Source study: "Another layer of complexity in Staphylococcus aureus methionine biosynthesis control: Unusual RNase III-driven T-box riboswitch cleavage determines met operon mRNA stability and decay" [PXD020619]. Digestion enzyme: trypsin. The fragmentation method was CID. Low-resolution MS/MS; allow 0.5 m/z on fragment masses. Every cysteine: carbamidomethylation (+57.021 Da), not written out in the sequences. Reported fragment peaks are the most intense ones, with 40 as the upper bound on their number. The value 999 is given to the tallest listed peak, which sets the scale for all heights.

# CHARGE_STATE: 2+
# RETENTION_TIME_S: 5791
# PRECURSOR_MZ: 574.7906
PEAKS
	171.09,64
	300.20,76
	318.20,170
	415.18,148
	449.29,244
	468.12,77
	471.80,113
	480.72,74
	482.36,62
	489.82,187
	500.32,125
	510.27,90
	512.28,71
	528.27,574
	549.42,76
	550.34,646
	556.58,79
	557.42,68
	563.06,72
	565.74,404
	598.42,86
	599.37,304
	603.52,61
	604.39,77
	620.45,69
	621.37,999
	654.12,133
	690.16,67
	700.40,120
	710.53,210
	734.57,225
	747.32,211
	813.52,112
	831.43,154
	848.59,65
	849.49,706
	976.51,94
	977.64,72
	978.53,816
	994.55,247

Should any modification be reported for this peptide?
Yes, it is modified: a heavy SILAC label on K10.

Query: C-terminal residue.
Lysine [K].

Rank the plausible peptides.
1) GLEDIATMYK[Label:13C(6)15N(2)] - secure

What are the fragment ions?
171.09 -> b2; 318.20 -> y2; 415.18 -> b4; 449.29 -> y3; 489.82 -> y8^2+; 500.32 -> a5; 510.27 -> b5-H2O; 528.27 -> b5; 550.34 -> y4; 565.74 -> p-H2O^2+; 599.37 -> b6; 604.39 -> y5-NH3; 621.37 -> y5; 700.40 -> b7; 734.57 -> y6; 813.52 -> b8-H2O; 831.43 -> b8; 849.49 -> y7; 976.51 -> b9-H2O; 977.64 -> b9-H2O iso1; 978.53 -> y8; 994.55 -> b9

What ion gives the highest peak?
m/z 621.37 = y5; the last 5 residues (ATMYK), charge 1+.

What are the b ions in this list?
b2, b4, b5, b6, b7, b8 and b9.

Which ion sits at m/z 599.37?
m/z 599.37 = b6; the first 6 residues (GLEDIA), charge 1+.